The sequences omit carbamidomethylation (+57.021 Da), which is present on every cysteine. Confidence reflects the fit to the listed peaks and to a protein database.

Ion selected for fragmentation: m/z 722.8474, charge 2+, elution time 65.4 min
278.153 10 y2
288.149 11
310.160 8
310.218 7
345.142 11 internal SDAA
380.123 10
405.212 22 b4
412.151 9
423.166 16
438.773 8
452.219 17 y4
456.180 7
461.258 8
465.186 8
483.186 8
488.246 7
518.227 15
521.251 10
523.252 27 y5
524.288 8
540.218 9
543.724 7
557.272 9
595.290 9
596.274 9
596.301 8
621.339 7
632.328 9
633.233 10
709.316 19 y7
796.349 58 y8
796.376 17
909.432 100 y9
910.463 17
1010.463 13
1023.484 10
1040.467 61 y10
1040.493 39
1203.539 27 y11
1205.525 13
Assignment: GALYMISDAASSMK (almost certain)
PTMs: none; Formula: C61H101N15O21S2; Calculated monoisotopic mass: 1443.6738 Da; Matched intensity: 52%; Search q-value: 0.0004; Source protein: Macrophage-capping protein (LOC115192329, A0A673XMD9); Residues: 241-254; Observed mass: 1443.680 Da; Order taken from the database: G1-L3, D8-A9, M13-K14

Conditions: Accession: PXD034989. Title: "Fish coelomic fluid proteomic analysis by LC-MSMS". Enzymatic digestion was performed using trypsin. What were the spectra measured on? timsTOF Pro.